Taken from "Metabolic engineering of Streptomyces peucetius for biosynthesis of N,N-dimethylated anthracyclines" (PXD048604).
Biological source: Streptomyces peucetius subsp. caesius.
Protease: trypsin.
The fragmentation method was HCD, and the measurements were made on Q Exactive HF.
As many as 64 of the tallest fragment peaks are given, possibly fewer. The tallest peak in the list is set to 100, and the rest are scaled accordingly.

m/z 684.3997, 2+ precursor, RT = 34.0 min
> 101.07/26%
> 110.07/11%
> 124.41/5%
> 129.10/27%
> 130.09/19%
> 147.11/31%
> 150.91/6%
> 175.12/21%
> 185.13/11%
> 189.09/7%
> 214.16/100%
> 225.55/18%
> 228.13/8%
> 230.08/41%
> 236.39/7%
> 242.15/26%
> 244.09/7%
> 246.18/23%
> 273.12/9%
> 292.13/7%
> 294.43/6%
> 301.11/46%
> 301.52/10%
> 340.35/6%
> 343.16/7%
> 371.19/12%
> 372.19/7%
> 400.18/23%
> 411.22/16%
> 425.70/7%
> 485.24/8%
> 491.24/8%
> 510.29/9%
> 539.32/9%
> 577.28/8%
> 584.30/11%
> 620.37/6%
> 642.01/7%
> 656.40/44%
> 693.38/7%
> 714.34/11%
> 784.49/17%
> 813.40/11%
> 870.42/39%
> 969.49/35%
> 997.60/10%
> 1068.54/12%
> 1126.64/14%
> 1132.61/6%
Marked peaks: y1 +K (147.11); y2 +V (246.18); y6 (656.40); y7 +K (784.49); y9 +NV (997.60); y10 +E (1126.64); y11^2 +L (620.37); b2 +(cam)-AL (242.15); b3 +E (371.19); b4 +N (485.24); b5 +V (584.30); y1-H2O (129.10); y1-NH3 (130.09); a1 (101.07); a2 (214.16); int AL (185.13); int EN (244.09); int ENV (343.16); int PALE (411.22); int PALEV (510.29)
Peptide call: (cam)-ALENVKPALEVK
Certainty: fairly confident, 85%
Other possibilities: something unlisted (doubtful, 15%)
Modified residues: carbamidomethylation on the N-terminus; Molecular formula: C61H106N16O19; Theoretical neutral mass: 1366.7820 Da; Error: +2.1 ppm; Intensity explained: 52%; Cleavages seen: 8 of 11; Observed mass: 1366.785 Da